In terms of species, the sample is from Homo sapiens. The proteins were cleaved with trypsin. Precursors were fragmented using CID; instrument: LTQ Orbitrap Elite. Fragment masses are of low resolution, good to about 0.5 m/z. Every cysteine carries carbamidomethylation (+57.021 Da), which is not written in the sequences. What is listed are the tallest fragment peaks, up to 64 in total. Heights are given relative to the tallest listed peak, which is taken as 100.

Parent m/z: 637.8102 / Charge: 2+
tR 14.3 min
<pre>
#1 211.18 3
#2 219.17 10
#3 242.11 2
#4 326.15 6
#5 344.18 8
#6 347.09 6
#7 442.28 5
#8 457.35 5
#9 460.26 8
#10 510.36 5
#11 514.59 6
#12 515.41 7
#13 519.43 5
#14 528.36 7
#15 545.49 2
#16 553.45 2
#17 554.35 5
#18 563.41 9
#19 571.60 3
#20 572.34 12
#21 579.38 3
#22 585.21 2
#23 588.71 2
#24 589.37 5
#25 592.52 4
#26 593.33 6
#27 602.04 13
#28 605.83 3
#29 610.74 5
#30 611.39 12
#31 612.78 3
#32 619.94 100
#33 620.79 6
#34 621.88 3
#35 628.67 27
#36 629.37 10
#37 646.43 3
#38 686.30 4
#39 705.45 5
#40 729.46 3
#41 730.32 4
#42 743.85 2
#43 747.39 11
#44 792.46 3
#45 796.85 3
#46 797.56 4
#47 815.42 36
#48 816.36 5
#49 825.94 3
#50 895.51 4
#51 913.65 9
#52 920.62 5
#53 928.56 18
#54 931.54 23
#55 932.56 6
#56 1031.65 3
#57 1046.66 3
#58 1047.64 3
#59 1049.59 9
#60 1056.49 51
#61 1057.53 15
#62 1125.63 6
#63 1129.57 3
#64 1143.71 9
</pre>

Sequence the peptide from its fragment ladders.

Charge 2+ and m/z 637.8102 put the neutral mass of the precursor at 1273.606 Da.

y series read C-terminus first; origin at water plus a proton (19.018):
y2 219.17: +200.15 = a gap consistent with A + E, or L/I + S, or T + V
y3 347.09: +127.92 = K/Q
y4 460.26: +113.17 = L/I
y5 589.37: +129.11 = E
y6 646.43: +57.06 = G
y7 747.39: +100.96 = T
y9 931.54: +184.15 = a gap consistent with A + L/I, or P + S
y10 1046.66: +115.12 = D
From: last y ion; to: whole peptide (MH+); difference: 227.95 = a gap consistent with D + L/I, or E + V, or M + P, or N + N

b ladder, starting at 1.007 for a proton, read from the N-terminus:
b 344.18: +343.17 = a gap (residues unknown)
b 528.36: +184.18 = a gap consistent with A + L/I, or P + S
b 686.30: +157.94 = a gap consistent with A + S, or G + T
b 815.42: +129.12 = E
b 928.56: +113.14 = L/I
b 1056.49: +127.93 = K/Q
b 1143.71: +87.22 = S
From the last b ion up to MH+ less water: 112.89 = L/I

Together the steps give [227.95 Da]D[184.18 Da]TGEL(K/Q)SL, with each open stretch written as its mass. Read L as L or I.

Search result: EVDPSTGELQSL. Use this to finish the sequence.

Gap 227.95 -> EV (228.111)
Gap 184.18 -> PS (184.085)
The peptide's calculated mass is 1273.604 Da.

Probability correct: 99%
Fragment ions: 211.18 (b(2)-H2O), 219.17 (y(2)), 326.15 (b(3)-H2O), 344.18 (b(3)), 347.09 (y(3)), 442.28 (y(4)-H2O), 460.26 (y(4)), 510.36 (b(5)-H2O), 528.36 (b(5)), 572.34 (y(5)-NH3), 589.37 (y(5)), 611.39 (b(6)-H2O), 628.67 (prec-H2O++), 646.43 (y(6)), 686.30 (b(7)), 729.46 (y(7)-H2O), 747.39 (y(7)), 815.42 (b(8)), 913.65 (y(9)-H2O), 928.56 (b(9)), 931.54 (y(9)), 932.56 (y(9) 13C), 1046.66 (y(10)), 1056.49 (b(10)), 1057.53 (b(10) 13C), 1125.63 (b(11)-H2O), 1143.71 (b(11))